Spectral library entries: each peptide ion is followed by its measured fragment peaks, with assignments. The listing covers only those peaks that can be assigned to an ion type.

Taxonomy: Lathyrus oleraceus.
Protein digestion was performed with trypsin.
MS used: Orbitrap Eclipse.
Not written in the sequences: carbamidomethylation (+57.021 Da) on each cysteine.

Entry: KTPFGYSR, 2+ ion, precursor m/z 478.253
84.080 306 immonium K-NH3
101.107 14 a1
120.081 75 immonium F
136.075 25 immonium Y
158.092 11 y1-NH3
175.119 69 y1
212.139 50 b2-H2O
213.123 12 b2-NH3
230.150 75 b2
245.127 45 y2-NH3
262.151 15 y2
302.150 22 int. PFG
363.683 331 y6++
405.202 17 y7-H2O++
414.207 29 y7++
425.214 12 y3
465.213 19 y4-NH3
469.247 54 parent-H2O++
482.237 215 y4
629.306 230 y5
708.347 29 y6-H2O
709.332 40 y6-NH3
726.359 999 y6
809.394 34 y7-H2O
827.406 141 y7
Est. probability: 0.99

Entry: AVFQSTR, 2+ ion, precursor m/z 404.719
72.081 262 immonium V
84.044 40 immonium Q-NH3
120.081 781 immonium F
143.118 773 a2
158.092 44 y1-NH3
171.113 124 b2
175.119 148 y1
189.087 17 int. ST
237.128 25 y4-H2O++
259.141 40 y2-NH3
276.135 94 int. FQ
276.164 43 y2
290.183 28 a3
311.154 24 y5-NH3++
319.668 35 y5++
346.173 56 y3-NH3
363.199 395 y3
473.249 61 y4-H2O
474.231 173 y4-NH3
491.258 423 y4
620.316 29 y5-H2O
621.299 44 y5-NH3
638.326 999 y5
737.392 28 y6
Est. probability: 0.99

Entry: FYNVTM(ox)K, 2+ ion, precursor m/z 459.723
84.080 41 immonium K-NH3
87.055 15 immonium N
120.080 999 immonium F
129.102 79 y1-H2O
130.086 34 y1-NH3
136.075 579 immonium Y
147.112 52 y1
186.123 47 int. NV-CO
214.118 39 int. NV
230.149 48 y2-CH4SO
231.079 13 int. TM(ox)-H2O
249.090 31 int. TM(ox)
276.137 18 y2-H2O
278.113 48 int. YN
283.144 509 a2
294.148 123 y2
297.156 28 int. NVT-H2O
311.139 60 b2
315.166 21 int. NVT
331.198 118 y3-CH4SO
377.184 29 y3-H2O
395.196 193 y3
425.181 32 b3
430.266 60 y4-CH4SO
462.201 11 int. NVTM(ox)
476.253 15 y4-H2O
494.264 76 y4
544.309 302 y5-CH4SO
590.297 13 y5-H2O
591.281 48 y5-NH3
608.307 255 y5
707.372 125 y6-CH4SO
754.345 13 y6-NH3
771.370 101 y6
Est. probability: 0.99

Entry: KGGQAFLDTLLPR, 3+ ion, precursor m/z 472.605
120.081 852 immonium F
158.092 33 y1-NH3
175.119 267 y1
186.124 40 b2
187.144 142 int. TL-CO
189.087 64 int. DT-CO
197.128 34 int. TL-H2O
199.072 32 int. DT-H2O
215.139 47 int. TL
217.082 61 int. DT
229.119 97 int. LD
243.109 35 int. GGQ
255.145 302 y2-NH3
272.172 620 y2
312.156 121 int. LDT-H2O
314.146 94 int. GGQA
330.167 40 int. LDT
348.706 61 y6-H2O++
354.178 71 b4-NH3
368.230 66 y3-NH3
371.204 132 b4
376.189 39 int. FLD
385.256 924 y3
414.246 99 a5
424.231 58 b5-H2O
425.216 156 b5-NH3
442.241 756 b5
498.340 686 y4
561.315 151 a6
571.299 77 b6-H2O
572.284 131 b6-NH3
589.310 999 b6
599.387 725 y5
674.399 67 a7
696.404 464 y6-H2O
702.393 244 b7
714.414 959 y6
809.487 215 y7-H2O
817.419 346 b8
827.497 229 y7
900.454 138 b9-H2O
918.465 147 b9
1031.549 41 b10
Est. probability: 0.99

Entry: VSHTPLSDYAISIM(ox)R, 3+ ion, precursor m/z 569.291
110.071 30 immonium H
136.075 626 immonium Y
173.128 52 int. LS-CO
175.119 70 y1
201.123 35 int. LS
203.066 32 int. SD
207.112 41 int. YA-CO
235.107 29 int. YA
239.114 48 int. HT
258.156 37 y2-CH4SO
261.638 26 b5++
306.156 32 b3-H2O
318.181 66 b6++
322.154 72 y2
324.166 71 b3
326.146 36 int. SHT
366.130 27 int. SDY
371.240 99 y3-CH4SO
397.221 27 a4
407.204 26 b4-H2O
410.204 36 b8-H2O++
413.203 54 int. PLSD
419.209 111 b8++
425.214 312 b4
435.238 173 y3
458.272 671 y4-CH4SO
491.736 32 b9-H2O++
500.741 58 b9++
504.259 41 b5-H2O
522.271 999 b5
536.270 44 y14+++
571.357 545 y5-CH4SO
617.342 55 b6-H2O
635.355 753 b6
642.394 355 y6-CH4SO
647.306 44 int. PLSDYA
704.374 44 b7-H2O
706.392 368 y6
722.381 39 b7
805.457 66 y7-CH4SO
819.400 170 b8-H2O
837.410 582 b8
869.455 62 y7
982.461 80 b9-H2O
984.482 33 y8
1000.473 248 b9
1007.511 28 y9-CH4SO
1043.515 34 a10
1053.500 120 b10-H2O
1071.510 364 b10
Est. probability: 0.99